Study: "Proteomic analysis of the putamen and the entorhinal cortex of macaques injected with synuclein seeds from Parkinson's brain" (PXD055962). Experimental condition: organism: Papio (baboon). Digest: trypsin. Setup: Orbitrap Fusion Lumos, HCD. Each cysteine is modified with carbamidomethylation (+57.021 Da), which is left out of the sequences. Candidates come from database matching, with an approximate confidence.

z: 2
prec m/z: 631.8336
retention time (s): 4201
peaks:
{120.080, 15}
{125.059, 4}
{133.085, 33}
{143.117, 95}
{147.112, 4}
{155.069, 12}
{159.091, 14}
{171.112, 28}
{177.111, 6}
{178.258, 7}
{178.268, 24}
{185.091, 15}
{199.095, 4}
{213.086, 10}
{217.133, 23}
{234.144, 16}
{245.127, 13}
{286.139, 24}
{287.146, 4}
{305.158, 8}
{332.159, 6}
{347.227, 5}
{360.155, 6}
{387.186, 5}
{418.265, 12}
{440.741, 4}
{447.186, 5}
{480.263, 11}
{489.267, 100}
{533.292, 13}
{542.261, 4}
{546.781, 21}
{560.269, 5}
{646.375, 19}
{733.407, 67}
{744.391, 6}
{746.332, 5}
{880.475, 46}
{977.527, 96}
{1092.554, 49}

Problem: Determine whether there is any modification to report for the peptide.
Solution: No, none.

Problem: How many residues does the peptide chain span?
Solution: Peptide length = 12 residues.

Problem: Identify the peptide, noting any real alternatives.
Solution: GIDPFSLDALSK
ID confidence: 99%

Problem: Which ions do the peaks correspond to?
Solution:
  147.112 y1
  234.144 y2
  347.227 y3
  418.265 y4
  533.292 y5
  646.375 y6
  733.407 y7
  880.475 y8
  440.741 y8++
  977.527 y9
  489.267 y9++
  1092.554 y10
  546.781 y10++
  171.112 b2
  286.139 b3
  480.263 y9-H2O++
  143.117 a2
  185.091 int. DP-CO
  213.086 int. DP
  217.133 int. PF-CO
  245.127 int. PF
  332.159 int. PFS
  360.155 int. DPF
  387.186 int. SLDA
  447.186 int. DPFS
  560.269 int. PFSLD
  120.080 imm F

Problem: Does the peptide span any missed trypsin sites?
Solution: None.